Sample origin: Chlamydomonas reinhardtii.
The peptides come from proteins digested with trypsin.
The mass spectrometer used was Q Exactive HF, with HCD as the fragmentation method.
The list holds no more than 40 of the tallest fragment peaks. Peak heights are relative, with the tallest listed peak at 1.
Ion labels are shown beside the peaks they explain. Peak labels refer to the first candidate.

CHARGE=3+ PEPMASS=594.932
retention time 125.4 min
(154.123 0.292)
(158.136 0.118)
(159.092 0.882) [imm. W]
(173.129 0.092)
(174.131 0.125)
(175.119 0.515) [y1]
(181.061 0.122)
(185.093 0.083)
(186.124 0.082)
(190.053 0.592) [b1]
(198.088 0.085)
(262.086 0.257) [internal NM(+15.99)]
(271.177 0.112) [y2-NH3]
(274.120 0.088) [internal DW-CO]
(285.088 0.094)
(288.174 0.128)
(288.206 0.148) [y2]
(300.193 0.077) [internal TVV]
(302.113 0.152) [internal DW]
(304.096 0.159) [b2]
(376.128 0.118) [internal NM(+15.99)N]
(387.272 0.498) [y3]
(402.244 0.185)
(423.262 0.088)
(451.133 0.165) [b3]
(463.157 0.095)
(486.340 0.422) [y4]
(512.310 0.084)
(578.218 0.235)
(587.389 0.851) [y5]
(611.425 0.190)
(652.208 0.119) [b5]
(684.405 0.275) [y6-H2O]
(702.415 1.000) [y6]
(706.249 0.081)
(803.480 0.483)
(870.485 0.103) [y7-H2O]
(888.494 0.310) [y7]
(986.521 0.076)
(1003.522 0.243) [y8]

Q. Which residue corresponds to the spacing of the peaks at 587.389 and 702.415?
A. The two peaks differ by 115.026; this matches aspartate (D), residue mass 115.027.

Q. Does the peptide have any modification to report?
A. Yes, acetylation on the N-terminus, oxidation on M1 and oxidation on M3.

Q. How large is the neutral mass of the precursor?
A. 1781.774 Da; that is (m/z − 1.00728) times 3.

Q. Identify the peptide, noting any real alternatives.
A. (+42.01)-M(+15.99)NM(+15.99)NSQDWDTVVLR (99%)

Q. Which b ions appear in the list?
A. b1, b2, b3 and b5.

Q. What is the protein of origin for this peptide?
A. Uncharacterized protein (CHLRE_02g108450v5, A8I3Q0), residues 1 to 14.